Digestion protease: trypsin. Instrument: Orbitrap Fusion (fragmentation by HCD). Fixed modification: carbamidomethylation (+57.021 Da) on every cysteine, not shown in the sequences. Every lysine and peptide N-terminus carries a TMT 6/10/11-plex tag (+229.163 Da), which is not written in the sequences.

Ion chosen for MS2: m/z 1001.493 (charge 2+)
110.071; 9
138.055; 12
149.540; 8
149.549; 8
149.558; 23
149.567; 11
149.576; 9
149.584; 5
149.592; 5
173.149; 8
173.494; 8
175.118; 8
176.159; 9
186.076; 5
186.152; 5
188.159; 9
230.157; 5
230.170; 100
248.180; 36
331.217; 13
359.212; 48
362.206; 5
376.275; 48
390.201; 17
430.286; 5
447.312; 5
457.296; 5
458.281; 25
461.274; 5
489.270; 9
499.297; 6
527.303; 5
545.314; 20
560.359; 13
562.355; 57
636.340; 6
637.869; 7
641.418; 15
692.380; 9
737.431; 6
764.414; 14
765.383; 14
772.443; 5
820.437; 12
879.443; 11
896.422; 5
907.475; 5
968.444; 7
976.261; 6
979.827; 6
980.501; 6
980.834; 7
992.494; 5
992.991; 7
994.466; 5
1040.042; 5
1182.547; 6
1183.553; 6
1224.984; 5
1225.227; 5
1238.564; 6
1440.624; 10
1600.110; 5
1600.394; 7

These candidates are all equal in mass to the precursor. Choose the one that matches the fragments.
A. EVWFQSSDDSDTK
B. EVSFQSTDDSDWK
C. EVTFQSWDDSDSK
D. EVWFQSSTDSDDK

Candidate B.

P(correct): 99%
Assignments: 376.275 y1+, 562.355 y2+, 764.414 y4+, 879.443 y5+, 994.466 y6+, 1182.547 y8+, 359.212 b1+, 458.281 b2+, 545.314 b3+, 692.380 b4+, 820.437 b5+, 907.475 b6+, 1238.564 b9+, 1440.624 b11+, 527.303 b3-H2O+, 331.217 a1+, 430.286 a2+, 992.494 precursor-H2O++, 230.170 intact tag, 992.991 precursor-H2O++ 13C, 1183.553 y8+ 13C